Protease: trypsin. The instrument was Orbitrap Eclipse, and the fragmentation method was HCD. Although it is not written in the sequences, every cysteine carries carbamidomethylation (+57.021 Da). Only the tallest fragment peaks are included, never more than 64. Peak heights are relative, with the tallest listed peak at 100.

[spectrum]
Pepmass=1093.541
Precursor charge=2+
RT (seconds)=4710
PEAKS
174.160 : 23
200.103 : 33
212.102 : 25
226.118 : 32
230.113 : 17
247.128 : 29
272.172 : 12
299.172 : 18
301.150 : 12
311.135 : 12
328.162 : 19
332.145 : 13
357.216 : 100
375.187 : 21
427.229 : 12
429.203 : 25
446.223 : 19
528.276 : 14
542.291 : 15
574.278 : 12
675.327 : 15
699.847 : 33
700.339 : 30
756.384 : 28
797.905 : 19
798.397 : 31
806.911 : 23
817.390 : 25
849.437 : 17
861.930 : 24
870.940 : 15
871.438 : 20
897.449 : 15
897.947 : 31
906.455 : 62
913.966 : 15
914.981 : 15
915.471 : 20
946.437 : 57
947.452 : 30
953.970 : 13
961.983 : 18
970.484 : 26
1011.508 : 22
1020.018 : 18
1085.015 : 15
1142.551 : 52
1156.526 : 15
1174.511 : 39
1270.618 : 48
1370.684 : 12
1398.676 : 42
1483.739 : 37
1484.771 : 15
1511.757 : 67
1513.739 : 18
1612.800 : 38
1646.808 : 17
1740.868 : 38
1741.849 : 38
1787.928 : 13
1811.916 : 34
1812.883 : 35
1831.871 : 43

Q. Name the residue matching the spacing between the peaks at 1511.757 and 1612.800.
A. Spacing 101.043 -> threonine (T), residue mass 101.048.

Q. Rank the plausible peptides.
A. NPSTNFREPVQQLTQAQVE
Chance of being right: 0.99

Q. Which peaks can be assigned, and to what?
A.
200.103	int. QA
212.102	b(2)
230.113	int. TQ
247.128	y(2)
299.172	int. AQV
301.150	int. TQA
328.162	int. QAQ
375.187	y(3)
427.229	int. QAQV
429.203	y(4)-NH3
446.223	y(4)
574.278	y(5)
675.327	y(6)
699.847	b(12)^2
756.384	b(13)^2
797.905	b(14)-H2O^2
798.397	b(14)-NH3^2
806.911	b(14)^2
817.390	b(7)
861.930	b(15)-H2O^2
870.940	b(15)^2
871.438	b(15)^2+i
897.449	b(16)-H2O^2
897.947	b(16)-NH3^2
906.455	b(16)^2
946.437	b(8)
961.983	b(17)-NH3^2
970.484	b(17)^2
1011.508	b(18)-NH3^2
1020.018	b(18)^2
1085.015	precursor-NH3^2
1142.551	b(10)
1270.618	b(11)
1370.684	a(12)
1398.676	b(12)
1511.757	b(13)
1612.800	b(14)
1740.868	b(15)
1811.916	b(16)

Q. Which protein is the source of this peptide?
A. Exosome complex component 10 (H671_2g6267, A0A061IDI5), residues 1084 to 1102; the same sequence is also encoded elsewhere (other genes: 2).